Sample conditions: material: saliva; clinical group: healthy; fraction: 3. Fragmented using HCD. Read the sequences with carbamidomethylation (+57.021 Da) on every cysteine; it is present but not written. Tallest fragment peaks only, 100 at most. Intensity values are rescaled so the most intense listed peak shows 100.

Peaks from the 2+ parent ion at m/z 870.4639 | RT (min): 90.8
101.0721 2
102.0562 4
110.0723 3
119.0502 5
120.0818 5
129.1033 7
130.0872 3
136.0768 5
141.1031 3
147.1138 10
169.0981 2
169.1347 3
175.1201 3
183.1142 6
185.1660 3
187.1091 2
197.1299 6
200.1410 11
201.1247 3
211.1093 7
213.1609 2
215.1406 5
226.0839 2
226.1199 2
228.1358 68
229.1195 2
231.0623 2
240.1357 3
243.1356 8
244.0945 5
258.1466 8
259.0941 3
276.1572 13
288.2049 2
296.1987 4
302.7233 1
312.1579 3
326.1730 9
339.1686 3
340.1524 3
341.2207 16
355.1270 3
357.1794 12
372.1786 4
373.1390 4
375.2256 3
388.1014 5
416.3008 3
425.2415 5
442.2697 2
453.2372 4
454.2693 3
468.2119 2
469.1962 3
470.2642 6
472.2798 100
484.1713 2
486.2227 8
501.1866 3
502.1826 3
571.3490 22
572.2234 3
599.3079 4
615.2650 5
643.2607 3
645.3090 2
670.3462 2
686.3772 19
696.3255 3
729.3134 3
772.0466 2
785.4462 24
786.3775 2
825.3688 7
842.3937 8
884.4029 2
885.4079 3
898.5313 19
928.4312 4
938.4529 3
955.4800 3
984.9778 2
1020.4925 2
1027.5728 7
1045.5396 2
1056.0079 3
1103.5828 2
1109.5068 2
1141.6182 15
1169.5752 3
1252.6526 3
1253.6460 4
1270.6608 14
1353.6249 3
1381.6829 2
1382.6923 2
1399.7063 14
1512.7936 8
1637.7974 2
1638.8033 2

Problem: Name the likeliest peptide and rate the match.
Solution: INLEENEIVDVPVEK [near certain]

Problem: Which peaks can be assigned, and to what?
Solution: 102.0562 = Imm-E, 129.1033 = y1-18, 130.0872 = y1-17, 147.1138 = y1, 169.1347 = int VP-28, 185.1660 = int IV-28, 197.1299 = int VP, 200.1410 = a2, 201.1247 = int VE-28, 211.1093 = b2-17, 213.1609 = int IV, 215.1406 = int LE-28, 226.0839 = int EN-18, 228.1358 = b2, 229.1195 = int VE, 243.1356 = int LE, 244.0945 = int EN, 258.1466 = y2-18, 259.0941 = int EE, 276.1572 = y2, 296.1987 = int VPV, 312.1579 = int DVP, 326.1730 = int PVE, 339.1686 = int NLE-18, 341.2207 = b3, 355.1270 = int EEN-18, 357.1794 = int NLE, 372.1786 = int LEE, 373.1390 = int EEN, 375.2256 = y3, 425.2415 = int VPVE, 442.2697 = a4, 453.2372 = b4-17, 454.2693 = y4-18, 470.2642 = b4, 472.2798 = y4, 486.2227 = int NLEE, 502.1826 = int EENE, 571.3490 = y5, 599.3079 = b5, 686.3772 = y6, 696.3255 = b6-17, 785.4462 = y7, 825.3688 = b7-17, 842.3937 = b7, 898.5313 = y8, 938.4529 = b8-17, 955.4800 = b8, 1027.5728 = y9, 1141.6182 = y10, 1169.5752 = b10, 1252.6526 = y11-18, 1253.6460 = y11-17, 1270.6608 = y11, 1381.6829 = y12-18, 1382.6923 = y12-18+i, 1399.7063 = y12, 1512.7936 = y13

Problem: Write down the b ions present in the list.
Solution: b2, b3, b4, b5, b7, b8 and b10.

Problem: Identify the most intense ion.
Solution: m/z 472.2798 corresponds to y4, i.e. the last 4 residues (PVEK), charge 1+.

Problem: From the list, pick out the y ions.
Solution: y1, y2, y3, y4, y5, y6, y7, y8, y9, y10, y11, y12 and y13.